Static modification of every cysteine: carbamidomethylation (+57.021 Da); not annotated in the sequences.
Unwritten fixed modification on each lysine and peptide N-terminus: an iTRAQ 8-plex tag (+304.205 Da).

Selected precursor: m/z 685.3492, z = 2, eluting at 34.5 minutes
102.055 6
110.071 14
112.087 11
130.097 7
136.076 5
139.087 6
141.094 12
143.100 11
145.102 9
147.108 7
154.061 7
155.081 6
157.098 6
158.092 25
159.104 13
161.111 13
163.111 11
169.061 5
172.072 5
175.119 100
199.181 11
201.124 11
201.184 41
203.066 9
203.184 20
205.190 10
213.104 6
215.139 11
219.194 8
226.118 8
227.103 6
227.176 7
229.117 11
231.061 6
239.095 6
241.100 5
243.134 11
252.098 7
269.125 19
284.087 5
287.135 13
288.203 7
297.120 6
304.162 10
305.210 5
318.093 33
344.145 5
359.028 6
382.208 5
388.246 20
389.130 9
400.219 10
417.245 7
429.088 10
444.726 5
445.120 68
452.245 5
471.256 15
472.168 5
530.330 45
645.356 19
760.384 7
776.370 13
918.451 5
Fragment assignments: 175.119 [y1 +R], 304.162 [y2 +E], 417.245 [y3 +L], 530.330 [y4 +L], 645.356 [y5 +D], 760.384 [y6 +D], 918.451 [y8 +AS], 452.245 [b1 +M[Oxidation]], 158.092 [y1-NH3], 287.135 [y2-NH3], 400.219 [y3-NH3], 776.370 [b5-CH4SO], 318.093 [SDD internal], 344.145 [DDL internal], 389.130 [ASDD internal], 102.055 [imm E], 112.087 [imm R-NH3], 305.210 [tag ion]
Sequences that fit:
1. M[Oxidation]ASDDLLER (0.99)
Mods: oxidation on M1 | Elemental formula: C49[13C]7H96N15[15N]O21S | Theoretical neutral mass: 1368.6862 Da | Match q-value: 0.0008 | Protein match: Receptor-interacting serine/threonine-protein kinase 1 (Ripk1, A6J7H3) | Residues: 12-20 | Order taken from the database: A2-S3

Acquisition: Species sampled: Rattus rattus. Conditions of this sample: material: INS-1E insulinoma cells; strain: INS-1E. The proteins underwent trypsin digestion. Which instrument and fragmentation? LTQ Orbitrap Velos and HCD.